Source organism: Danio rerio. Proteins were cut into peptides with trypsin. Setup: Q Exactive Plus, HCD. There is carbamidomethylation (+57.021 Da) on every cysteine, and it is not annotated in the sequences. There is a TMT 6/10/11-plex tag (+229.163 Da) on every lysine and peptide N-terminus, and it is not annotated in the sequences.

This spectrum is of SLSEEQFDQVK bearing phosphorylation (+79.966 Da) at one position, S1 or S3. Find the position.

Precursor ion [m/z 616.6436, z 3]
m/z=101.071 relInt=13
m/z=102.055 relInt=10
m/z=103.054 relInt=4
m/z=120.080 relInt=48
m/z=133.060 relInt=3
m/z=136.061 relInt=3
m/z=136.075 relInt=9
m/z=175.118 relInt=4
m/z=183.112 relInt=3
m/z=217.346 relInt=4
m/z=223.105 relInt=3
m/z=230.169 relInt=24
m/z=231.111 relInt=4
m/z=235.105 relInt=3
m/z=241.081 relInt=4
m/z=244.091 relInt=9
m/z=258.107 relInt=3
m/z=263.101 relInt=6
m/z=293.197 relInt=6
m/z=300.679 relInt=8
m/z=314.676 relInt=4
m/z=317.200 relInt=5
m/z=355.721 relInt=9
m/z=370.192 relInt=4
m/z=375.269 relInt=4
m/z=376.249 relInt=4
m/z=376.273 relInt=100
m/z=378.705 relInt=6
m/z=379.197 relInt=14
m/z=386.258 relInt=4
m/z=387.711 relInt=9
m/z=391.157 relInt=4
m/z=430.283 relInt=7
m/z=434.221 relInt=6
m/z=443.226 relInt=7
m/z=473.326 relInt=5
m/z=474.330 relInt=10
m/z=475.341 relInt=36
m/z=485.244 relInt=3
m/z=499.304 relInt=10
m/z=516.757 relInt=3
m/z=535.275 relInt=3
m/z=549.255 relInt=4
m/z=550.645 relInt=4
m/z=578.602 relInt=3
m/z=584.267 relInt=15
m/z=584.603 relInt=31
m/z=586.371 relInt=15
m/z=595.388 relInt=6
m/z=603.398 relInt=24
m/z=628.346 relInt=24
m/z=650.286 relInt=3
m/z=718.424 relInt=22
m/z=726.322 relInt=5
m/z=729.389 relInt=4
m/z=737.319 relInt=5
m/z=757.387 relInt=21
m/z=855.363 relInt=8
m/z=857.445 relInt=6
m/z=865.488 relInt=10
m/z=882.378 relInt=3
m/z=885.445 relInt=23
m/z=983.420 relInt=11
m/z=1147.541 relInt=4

Checked against b1 at 317.200 and b2 at 430.283: S3 fits, no fit for S1. The residue carrying it is S3: SLS(ph)EEQFDQVK.

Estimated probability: 0.99
Annotated peaks: y1 at 376.273, y2 at 475.341, y3 at 603.398, y4 at 718.424, y5 at 865.488, b1 at 317.200, b2 at 430.283, b4 at 726.322, b5 at 855.363, b6 at 983.420, y3-NH3 at 586.371, b3-H3PO4 at 499.304, b4-H3PO4 at 628.346, b5-H3PO4 at 757.387, b6-H3PO4 at 885.445, b8-H3PO4 at 1147.541, internal FD-CO at 235.105, internal DQ at 244.091, internal EQ at 258.107, internal FD at 263.101, internal QFD at 391.157, imm Q at 101.071, imm E at 102.055, imm F at 120.080, intact tag at 230.169